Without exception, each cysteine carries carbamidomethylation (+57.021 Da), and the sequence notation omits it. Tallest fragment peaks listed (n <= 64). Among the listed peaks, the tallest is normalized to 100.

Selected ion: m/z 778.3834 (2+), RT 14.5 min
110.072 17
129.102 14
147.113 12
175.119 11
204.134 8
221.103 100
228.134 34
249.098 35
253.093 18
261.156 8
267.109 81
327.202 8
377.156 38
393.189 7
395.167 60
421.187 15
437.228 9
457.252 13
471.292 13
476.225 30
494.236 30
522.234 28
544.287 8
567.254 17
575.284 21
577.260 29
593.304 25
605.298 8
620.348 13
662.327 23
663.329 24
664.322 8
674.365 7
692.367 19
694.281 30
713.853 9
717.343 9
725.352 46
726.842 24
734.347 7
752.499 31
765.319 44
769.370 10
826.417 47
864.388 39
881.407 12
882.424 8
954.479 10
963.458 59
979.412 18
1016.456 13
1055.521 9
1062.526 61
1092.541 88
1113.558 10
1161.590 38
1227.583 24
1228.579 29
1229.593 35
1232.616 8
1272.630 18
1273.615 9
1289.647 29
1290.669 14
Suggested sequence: EHQVVVVAGDTGCGK, probability 0.99
Modified residues: only the fixed ones
Precursor error: +4.0 ppm
Cleavages seen: 12 of 14
Protein match: Probable ATP-dependent RNA helicase DHX34 (DHX34, Q14147)
Organism: Homo sapiens
Residues whose order the peaks leave open: G9-D10, G12-C13
Identified fragments:
imm H: 110.07
y1-H2O+: 129.10
y1+: 147.11
y2+: 204.13
int. QV: 228.13
b2-H2O+: 249.10
b2+: 267.11
int. QVV: 327.20
b3-H2O+: 377.16
b3+: 395.17
y4+: 421.19
b4-H2O+: 476.23
b4+: 494.24
y5+: 522.23
b5+: 593.30
b6-H2O+: 674.37
b6+: 692.37
y7+: 694.28
y14++: 713.85
y8+: 765.32
prec-H2O++: 769.37
y9+: 864.39
y10+: 963.46
y11+: 1062.53
y12+: 1161.59
y13-NH3+: 1272.63
y13+: 1289.65

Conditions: The sample was prepared from Homo sapiens. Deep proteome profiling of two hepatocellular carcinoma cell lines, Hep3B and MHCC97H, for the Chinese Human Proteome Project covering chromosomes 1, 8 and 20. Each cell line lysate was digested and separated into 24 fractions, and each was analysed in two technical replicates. Sample details: run type: fraction series; strain: Hep3B; material: cells; health: hepatocellular carcinoma; method: Q Exactive, data-dependent LC-MS/MS; fraction: fraction 20. Fragmentation mode: HCD.